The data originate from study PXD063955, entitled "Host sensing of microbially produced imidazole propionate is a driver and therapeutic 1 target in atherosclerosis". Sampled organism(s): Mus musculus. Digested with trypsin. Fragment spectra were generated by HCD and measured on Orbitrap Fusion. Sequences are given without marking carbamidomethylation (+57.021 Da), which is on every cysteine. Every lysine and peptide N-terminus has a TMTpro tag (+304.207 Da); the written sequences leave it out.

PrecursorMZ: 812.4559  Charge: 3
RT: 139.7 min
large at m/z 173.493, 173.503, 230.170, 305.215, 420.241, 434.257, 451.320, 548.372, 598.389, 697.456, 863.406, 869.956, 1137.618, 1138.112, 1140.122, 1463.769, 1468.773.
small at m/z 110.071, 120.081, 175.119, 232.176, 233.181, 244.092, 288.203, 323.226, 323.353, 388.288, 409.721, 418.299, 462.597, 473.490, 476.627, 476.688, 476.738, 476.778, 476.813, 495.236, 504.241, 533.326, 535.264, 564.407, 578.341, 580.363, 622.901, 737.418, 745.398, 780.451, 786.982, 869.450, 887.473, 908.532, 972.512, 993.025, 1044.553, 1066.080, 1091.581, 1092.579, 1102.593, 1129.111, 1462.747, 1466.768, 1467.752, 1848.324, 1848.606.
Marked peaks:
imm F: 120.081
DAG internal: 244.092
whole tag: 305.215
b1: 434.257
y1: 451.320
y2: 598.389
y5(2+): 622.901
y3: 697.456
y9(2+): 786.982
b5: 863.406
b11(2+): 869.956
y11(2+): 908.532
b13(2+): 993.025
Assignment: EGEQDAGSLKDVFK
Certainty: confident
Mods: only the fixed ones
Explained intensity: 27%
Backbone bonds with an ion: 7 of 13
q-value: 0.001
Protein: Zinc finger CCCH domain-containing protein 4 (Zc3h4, Q6ZPZ3)
Location: 1280-1293
Organism: Mus musculus
Observed mass: 2434.346 Da